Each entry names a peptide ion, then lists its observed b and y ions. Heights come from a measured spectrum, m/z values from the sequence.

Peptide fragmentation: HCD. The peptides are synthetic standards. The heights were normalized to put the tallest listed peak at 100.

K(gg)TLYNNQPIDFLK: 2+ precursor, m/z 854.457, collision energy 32
```
147.113[15] [y1]
260.197[20] [y2]
344.193[15] [b2]
407.265[22] [y3]
457.277[23] [b3]
522.292[27] [y4]
620.340[10] [b4]
732.429[100] [y6]
734.383[8] [b5]
860.488[5] [y7]
974.531[18] [y8]
976.485[16] [b7]
1088.573[42] [y9]
1251.637[46] [y10]
1364.721[43] [y11]
1448.717[6] [b11]
1465.769[18] [y12]
```

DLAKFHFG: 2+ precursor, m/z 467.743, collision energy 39
```
223.108[59] [y2]
229.118[67] [b2]
300.155[7] [b3]
318.169[4] [y5^2]
353.687[11] [y6^2]
356.692[6] [b6^2]
360.167[100] [y3]
410.229[9] [y7^2]
428.250[6] [b4]
507.235[36] [y4]
575.319[13] [b5]
635.330[25] [y5]
706.367[46] [y6]
712.378[19] [b6]
819.451[5] [y7]
```

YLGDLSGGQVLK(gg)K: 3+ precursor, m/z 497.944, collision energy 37
```
147.113[33] [y1]
277.155[27] [b2]
389.251[100] [y2]
393.745[7] [y6^2]
449.203[34] [b4]
502.335[93] [y3]
562.287[8] [b5]
601.403[54] [y4]
649.319[5] [b6]
729.462[13] [y5]
786.483[18] [y6]
843.505[38] [y7]
930.537[45] [y8]
1158.648[7] [y10]
```

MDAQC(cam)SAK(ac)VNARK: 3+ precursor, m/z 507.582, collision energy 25
```
147.113[1] [y1]
247.075[22] [b2]
318.112[6] [b3]
379.238[1] [y6^2]
414.756[1] [y7^2]
446.170[2] [b4]
458.272[7] [y8^2]
488.294[5] [y4]
538.287[35] [y9^2]
587.362[5] [y5]
602.317[20] [y10^2]
637.835[80] [y11^2]
695.349[100] [y12^2]
757.468[2] [y6]
828.505[1] [y7]
915.537[2] [y8]
1075.568[2] [y9]
```

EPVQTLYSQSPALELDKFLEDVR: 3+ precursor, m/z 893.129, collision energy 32
```
175.119[8] [y1]
227.103[6] [b2]
274.187[100] [y2]
326.171[5] [b3]
389.214[7] [y3]
453.756[3] [y7^2]
454.230[5] [b4]
518.257[6] [y4]
555.277[3] [b5]
567.811[2] [y9^2]
631.341[9] [y5]
632.333[20] [y10^2]
668.361[3] [b6]
688.875[3] [y11^2]
724.393[2] [y12^2]
772.920[29] [y13^2]
778.409[13] [y6]
816.436[19] [y14^2]
831.425[2] [b7]
880.465[5] [y15^2]
906.504[13] [y7]
923.981[26] [y16^2]
1005.513[31] [y17^2]
1021.531[11] [y8]
1062.055[11] [y18^2]
1112.578[11] [y19^2]
1133.547[1] [b10]
1134.615[11] [y9]
1176.608[3] [y20^2]
1226.142[2] [y21^2]
1263.658[12] [y10]
1376.742[5] [y11]
1447.779[2] [y12]
1544.832[16] [y13]
1631.864[5] [y14]
1846.954[1] [y16]
```

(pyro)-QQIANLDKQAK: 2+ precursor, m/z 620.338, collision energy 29
```
147.113[25] [y1]
218.150[22] [y2]
240.098[50] [b2]
346.208[15] [y3]
351.711[1] [y6^2]
353.182[100] [b3]
408.732[16] [y7^2]
424.219[34] [b4]
444.251[47] [y8^2]
447.738[1] [b8^2]
474.303[39] [y4]
500.793[38] [y9^2]
538.262[16] [b5]
547.285[2] [b10^2]
589.330[42] [y5]
651.346[23] [b6]
702.414[38] [y6]
766.373[4] [b7]
816.457[60] [y7]
887.495[61] [y8]
894.468[1] [b8]
1000.579[11] [y9]
1022.527[11] [b9]
1093.564[11] [b10]
```